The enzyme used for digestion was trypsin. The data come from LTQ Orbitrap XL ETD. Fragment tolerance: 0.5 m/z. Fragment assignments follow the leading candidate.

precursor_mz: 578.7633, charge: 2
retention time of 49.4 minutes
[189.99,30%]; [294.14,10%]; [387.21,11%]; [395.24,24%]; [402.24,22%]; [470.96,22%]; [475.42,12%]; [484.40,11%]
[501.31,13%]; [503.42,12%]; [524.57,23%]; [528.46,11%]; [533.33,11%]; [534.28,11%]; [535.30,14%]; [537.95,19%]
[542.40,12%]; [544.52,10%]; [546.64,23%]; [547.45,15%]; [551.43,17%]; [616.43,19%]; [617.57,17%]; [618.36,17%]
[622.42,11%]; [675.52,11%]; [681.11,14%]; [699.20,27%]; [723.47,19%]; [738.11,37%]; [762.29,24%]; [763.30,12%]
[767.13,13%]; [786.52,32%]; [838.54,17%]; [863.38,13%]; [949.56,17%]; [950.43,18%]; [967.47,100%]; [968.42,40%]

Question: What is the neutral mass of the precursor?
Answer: By the relation M = (m/z − 1.00728) × 2, M is 1155.512 Da.

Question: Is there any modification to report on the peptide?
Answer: Yes. Modification entry: acetylation on the N-terminus and oxidation on M1.

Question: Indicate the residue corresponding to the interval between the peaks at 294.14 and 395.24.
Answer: The residue matching the gap of 101.10 is threonine (T), residue mass 101.05.

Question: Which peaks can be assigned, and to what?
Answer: y2 +FK = 294.14 | y3 +T = 395.24 | y5 +NL = 622.42 | y6 +T = 723.47 | y7 +D = 838.54 | y8 +E = 967.47 | y8^2 = 484.40 | b1 +[Acetyl]-M[Oxidation] = 189.99 | b4 +EDT = 535.30 | b6 +NL = 762.29 | b7 +T = 863.38 | y8-H2O = 949.56 | y8-NH3 = 950.43 | b6 iso1 = 763.30 | y8 iso1 = 968.42

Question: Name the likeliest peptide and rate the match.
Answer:
  [Acetyl]-M[Oxidation]EDTNLTFK	0.99